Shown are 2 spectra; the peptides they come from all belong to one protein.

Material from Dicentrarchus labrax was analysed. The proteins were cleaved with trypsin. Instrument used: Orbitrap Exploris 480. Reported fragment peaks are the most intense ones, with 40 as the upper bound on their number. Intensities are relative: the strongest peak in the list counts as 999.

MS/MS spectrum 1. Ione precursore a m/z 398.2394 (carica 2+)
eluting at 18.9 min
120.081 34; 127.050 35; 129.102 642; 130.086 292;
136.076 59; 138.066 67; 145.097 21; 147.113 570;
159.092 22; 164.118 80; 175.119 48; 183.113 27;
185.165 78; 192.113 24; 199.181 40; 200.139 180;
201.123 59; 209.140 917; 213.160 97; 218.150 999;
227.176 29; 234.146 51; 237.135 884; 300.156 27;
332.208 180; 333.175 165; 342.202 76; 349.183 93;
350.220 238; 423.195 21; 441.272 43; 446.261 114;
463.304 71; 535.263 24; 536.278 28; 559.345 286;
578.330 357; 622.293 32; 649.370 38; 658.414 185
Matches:
  HVIIDAK 99%
Annotation:
y1+ 147.113
y2+ 218.150
y3+ 333.175
y4+ 446.261
y5+ 559.345
y6+ 658.414
b2+ 237.135
b3+ 350.220
b4+ 463.304
b5+ 578.330
b6+ 649.370
y1-H2O+ 129.102
y1-NH3+ 130.086
y2-H2O+ 200.139
y2-NH3+ 201.123
b3-H2O+ 332.208
a2+ 209.140
int. VI-CO 185.165
int. II-CO 199.181
int. VI 213.160
int. II 227.176
int. IDA 300.156
int. IID 342.202
int. VIID 441.272

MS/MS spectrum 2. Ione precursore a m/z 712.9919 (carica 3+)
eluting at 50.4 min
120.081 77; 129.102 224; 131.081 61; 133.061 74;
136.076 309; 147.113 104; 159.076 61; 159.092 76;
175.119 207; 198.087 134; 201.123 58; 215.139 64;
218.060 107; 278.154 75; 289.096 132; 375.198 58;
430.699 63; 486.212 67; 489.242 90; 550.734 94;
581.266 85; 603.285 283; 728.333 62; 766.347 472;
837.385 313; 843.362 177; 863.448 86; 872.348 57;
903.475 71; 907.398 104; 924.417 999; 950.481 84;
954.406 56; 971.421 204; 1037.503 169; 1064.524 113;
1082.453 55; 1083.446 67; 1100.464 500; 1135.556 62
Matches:
  VNEHTFDQEISAYNNAER 99%
Annotation:
y1+ 175.119
y3+ 375.198
y4+ 489.242
y5+ 603.285
y6+ 766.347
y7+ 837.385
y8+ 924.417
y9+ 1037.503
b5+ 581.266
b6+ 728.333
b7+ 843.362
b8+ 971.421
b8++ 486.212
b9+ 1100.464
b9++ 550.734
y8-NH3+ 907.398
b9-H2O+ 1082.453
b9-NH3+ 1083.446
int. SA-CO 131.081
int. SA 159.076
int. IS 201.123
imm. F 120.081
imm. Y 136.076

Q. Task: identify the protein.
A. Vitellogenin domain-containing protein (pum2, A0A8C4GTF6).